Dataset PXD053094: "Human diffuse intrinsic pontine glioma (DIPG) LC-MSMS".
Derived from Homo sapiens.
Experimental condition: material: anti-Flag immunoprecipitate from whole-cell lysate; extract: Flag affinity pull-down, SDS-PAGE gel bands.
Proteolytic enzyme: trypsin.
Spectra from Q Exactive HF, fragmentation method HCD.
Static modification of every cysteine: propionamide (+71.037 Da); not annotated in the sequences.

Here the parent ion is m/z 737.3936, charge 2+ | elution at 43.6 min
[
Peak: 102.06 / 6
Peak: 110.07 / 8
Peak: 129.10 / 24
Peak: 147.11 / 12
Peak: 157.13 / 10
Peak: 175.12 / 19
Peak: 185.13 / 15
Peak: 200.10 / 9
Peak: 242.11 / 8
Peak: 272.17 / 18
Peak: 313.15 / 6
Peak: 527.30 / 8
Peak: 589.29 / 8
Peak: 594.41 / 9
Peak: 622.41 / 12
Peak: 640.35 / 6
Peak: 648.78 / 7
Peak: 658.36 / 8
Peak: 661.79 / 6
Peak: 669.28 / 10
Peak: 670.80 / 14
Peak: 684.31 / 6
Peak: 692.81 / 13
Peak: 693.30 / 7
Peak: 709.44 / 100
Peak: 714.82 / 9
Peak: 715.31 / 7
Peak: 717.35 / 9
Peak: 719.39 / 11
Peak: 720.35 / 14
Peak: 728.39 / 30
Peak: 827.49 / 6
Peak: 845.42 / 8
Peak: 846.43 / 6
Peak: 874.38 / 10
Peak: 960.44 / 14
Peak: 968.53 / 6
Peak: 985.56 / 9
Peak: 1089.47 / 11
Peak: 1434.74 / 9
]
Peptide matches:
  ASTASASAAVSAARPR (prob. 90%)
Monoisotopic mass: 1472.7696 Da
Backbone bonds with an ion: 5 of 15
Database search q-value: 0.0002
Organism: Homo sapiens
Precursor neutral mass: 1472.773 Da
Fragment assignments: 728.39 = p-H2O(2+), 175.12 = y1, 272.17 = y2, 985.56 = y10, 242.11 = b3-H2O, 658.36 = y14(2+), 827.49 = y8, 313.15 = b4-H2O, 968.53 = y10-NH3, 640.35 = y6-NH3